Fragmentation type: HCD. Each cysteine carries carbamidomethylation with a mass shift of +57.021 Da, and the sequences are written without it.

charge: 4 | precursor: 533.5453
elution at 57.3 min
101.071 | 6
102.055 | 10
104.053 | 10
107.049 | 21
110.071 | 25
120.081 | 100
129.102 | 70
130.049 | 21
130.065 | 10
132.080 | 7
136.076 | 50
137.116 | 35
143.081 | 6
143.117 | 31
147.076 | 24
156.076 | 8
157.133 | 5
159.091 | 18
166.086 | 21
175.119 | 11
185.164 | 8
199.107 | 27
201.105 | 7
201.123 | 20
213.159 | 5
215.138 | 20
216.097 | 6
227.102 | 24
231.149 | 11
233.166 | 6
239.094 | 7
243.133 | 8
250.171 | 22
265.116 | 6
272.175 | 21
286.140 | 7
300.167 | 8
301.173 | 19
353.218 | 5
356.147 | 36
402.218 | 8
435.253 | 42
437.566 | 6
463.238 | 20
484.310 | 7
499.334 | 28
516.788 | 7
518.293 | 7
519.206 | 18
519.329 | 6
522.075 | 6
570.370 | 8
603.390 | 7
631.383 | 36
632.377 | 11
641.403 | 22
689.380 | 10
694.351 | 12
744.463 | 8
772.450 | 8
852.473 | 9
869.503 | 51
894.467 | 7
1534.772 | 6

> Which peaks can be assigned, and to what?
175.119 y1 | 499.334 y4 | 250.171 y4²⁺ | 570.370 y5 | 641.403 y6 | 772.450 y7 | 869.503 y8 | 435.253 y8²⁺ | 516.788 y9²⁺ | 694.351 y12²⁺ | 463.238 y12³⁺ | 484.310 b4 | 631.383 b5 | 744.463 b6 | 852.473 y8-NH3 | 353.218 b3-H2O | 143.081 internal AA | 199.107 internal PE-CO | 215.138 internal LE-CO | 227.102 internal PE | 243.133 internal LE | 356.147 internal PEE | 519.206 internal PEEY | 102.055 immonium E | 104.053 immonium M | 120.081 immonium F | 136.076 immonium Y

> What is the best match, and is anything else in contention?
KLELFLPEEYPMAAPKVR (confidence 99%)

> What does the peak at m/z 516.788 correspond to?
For m/z 516.788, the assignment is y9²⁺: the last 9 residues (YPMAAPKVR), charge 2+.

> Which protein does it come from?
Ubiquitin-conjugating enzyme E2 N (UBE2N, P61088), residues 53 to 70.

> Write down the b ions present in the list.
b4, b5 and b6.